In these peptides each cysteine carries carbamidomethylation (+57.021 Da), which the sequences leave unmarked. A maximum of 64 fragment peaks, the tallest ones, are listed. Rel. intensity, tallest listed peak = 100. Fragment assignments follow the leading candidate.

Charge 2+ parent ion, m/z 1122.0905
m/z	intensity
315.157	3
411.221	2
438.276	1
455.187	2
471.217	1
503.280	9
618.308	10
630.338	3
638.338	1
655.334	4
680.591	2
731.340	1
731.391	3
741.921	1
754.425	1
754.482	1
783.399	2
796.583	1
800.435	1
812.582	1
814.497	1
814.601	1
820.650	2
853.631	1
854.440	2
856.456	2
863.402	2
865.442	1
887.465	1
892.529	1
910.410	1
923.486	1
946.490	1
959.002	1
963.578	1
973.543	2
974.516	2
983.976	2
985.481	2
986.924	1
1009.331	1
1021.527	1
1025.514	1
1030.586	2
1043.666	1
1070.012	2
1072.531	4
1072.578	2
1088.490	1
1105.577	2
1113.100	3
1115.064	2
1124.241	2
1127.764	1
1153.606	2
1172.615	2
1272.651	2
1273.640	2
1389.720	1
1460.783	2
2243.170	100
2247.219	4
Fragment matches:
ion	m/z
y5	503.280
y6	618.308
b8	655.334
y7	731.391
b9	783.399
b10	854.440
b12	1072.531
precursor-H2O 2+	1113.100
y11-H2O	1153.606
y13	1389.720
y14	1460.783
precursor	2243.170
Candidates:
* IGDLGGAAQAFAQALQIDPTSAK [90%]
Modified residues: none
Share of listed intensity explained: 64%
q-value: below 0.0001
Termini: one end was not made by the enzyme

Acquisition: The biological source of the sample is Caulobacter vibrioides NA1000. Sample details: strain: NA1000; medium: PYE. Enzyme: trypsin. Measurements were performed with timsTOF Pro as the instrument.